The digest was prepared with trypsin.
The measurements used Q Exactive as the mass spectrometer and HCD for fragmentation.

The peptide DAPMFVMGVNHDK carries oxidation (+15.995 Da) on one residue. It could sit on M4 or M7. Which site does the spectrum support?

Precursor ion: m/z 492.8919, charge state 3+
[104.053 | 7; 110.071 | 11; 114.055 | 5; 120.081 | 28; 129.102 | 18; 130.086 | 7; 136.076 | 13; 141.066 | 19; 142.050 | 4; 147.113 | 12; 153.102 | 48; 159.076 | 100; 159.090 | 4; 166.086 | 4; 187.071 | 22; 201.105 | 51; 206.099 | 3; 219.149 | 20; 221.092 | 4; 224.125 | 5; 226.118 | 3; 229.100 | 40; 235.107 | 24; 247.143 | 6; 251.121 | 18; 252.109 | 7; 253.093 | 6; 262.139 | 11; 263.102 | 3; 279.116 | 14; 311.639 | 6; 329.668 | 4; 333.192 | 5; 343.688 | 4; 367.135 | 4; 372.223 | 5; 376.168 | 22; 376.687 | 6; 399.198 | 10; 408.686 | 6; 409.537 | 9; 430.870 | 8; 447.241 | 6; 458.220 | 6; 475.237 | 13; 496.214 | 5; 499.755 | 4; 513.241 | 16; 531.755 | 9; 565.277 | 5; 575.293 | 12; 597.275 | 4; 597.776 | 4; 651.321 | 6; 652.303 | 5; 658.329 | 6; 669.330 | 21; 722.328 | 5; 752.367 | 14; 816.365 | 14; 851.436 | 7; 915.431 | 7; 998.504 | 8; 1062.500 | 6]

Modification at M7 explains y9²⁺ at 531.755, y7 at 816.365 and y8 at 915.431; modification at M4 does not. Modified at M7: DAPMFVM[Oxidation]GVNHDK.

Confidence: 0.99
Fragment matches:
147.113,y1
262.139,y2
399.198,y3
513.241,y4
669.330,y6
816.365,y7
408.686,y7²⁺
915.431,y8
458.220,y8²⁺
1062.500,y9
531.755,y9²⁺
597.275,y10²⁺
430.870,y11³⁺
187.071,b2
129.102,y1-H2O
130.086,y1-NH3
496.214,y4-NH3
651.321,y6-H2O
652.303,y6-NH3
752.367,y7-CH4SO
376.687,y7-CH4SO²⁺
851.436,y8-CH4SO
998.504,y9-CH4SO
499.755,y9-CH4SO²⁺
565.277,y10-CH4SO²⁺
159.076,a2
367.135,internal NHD
376.168,internal PMF
475.237,internal PMFV
104.053,Imm-M
110.071,Imm-H
120.081,Imm-F
597.776,y10²⁺ M+1